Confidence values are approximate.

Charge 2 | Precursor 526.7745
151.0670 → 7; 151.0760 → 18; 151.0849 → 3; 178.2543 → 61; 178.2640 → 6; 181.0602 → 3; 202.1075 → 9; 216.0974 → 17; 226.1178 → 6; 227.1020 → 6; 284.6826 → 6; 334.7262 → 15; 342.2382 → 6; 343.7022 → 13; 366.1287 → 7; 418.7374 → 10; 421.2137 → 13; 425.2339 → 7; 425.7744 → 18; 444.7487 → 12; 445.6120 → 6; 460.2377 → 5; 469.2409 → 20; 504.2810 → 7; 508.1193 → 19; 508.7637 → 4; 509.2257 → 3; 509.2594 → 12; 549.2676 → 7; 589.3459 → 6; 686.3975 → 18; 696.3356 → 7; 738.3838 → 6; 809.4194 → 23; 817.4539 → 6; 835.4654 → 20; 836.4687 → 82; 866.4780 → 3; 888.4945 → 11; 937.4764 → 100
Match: GEKSFFLQP (confidence 0.99)
PTMs: none
Molecular formula: C50H73N11O14
Theoretical neutral mass: 1051.5338 Da
Share of listed intensity explained: 32%
Backbone bonds with an ion: 6 of 8
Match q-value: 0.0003
Organism: Homo sapiens
Neutral mass: 1051.534 Da
Order not fixed by the main ion series: G1-E2, S4-F5
Marked peaks: 504.28 [y4], 738.38 [y6], 866.48 [y7], 549.27 [b5], 696.34 [b6], 809.42 [b7], 937.48 [b8], 469.24 [b8^2+], 226.12 [y2-H2O], 227.10 [y2-NH3], 425.23 [y7-NH3^2+], 460.24 [b8-H2O^2+]

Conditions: The biological material was derived from Homo sapiens. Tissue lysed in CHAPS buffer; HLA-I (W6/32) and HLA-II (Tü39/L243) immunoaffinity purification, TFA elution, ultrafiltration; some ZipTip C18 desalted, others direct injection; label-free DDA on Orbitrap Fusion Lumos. Sample conditions: material: brain tumor tissue; clinical group: medulloblastoma; extract: HLA class I immunoprecipitation (W6/32). Proteolytic digestion was not part of the sample preparation. For these measurements the instrument was Orbitrap Fusion Lumos and fragmentation was done by CID.